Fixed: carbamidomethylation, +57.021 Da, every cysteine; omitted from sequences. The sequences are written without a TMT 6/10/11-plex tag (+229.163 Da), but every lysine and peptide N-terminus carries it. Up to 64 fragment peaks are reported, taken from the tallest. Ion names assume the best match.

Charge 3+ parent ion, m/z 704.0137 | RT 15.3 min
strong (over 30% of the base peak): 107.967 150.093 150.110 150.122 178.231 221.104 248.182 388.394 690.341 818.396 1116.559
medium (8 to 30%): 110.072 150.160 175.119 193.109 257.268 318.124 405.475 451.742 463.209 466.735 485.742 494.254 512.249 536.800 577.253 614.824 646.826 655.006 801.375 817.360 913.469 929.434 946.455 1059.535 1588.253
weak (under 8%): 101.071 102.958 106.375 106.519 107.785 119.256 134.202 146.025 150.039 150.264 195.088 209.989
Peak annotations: imm(Q) at 101.071, imm(H) at 110.072, y1 at 175.119, y2-NH3 at 318.124, y3 at 463.209, y4 at 577.253, b9++ at 646.826, y5 at 690.341, y6-NH3 at 801.375, y6 at 818.396, y7-NH3 at 929.434, y7 at 946.455, y8 at 1059.535, y9 at 1116.559
Candidate sequences:
#1 M(+15.99)HNTQHGLQQLNQCR - 99%
Formula: C82[13C]4H141N30[15N]O27S2; Theoretical neutral mass: 2109.0159 Da; Mass error: +1.6 ppm; Source protein: Uncharacterized protein YxeD (yxeD, P54943); Residues: 1-15; Protein's organism: Bacillus subtilis; Order not shown by the fragments: M1-H6, Q13-C14

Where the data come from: The biological source of the sample is Bacillus subtilis PY79. The sample: strain: PY79; material: mature spores; extract: high pH reversed-phase peptide fraction; fraction: 8. The proteins underwent trypsin digestion. For these measurements the instrument was Orbitrap Fusion.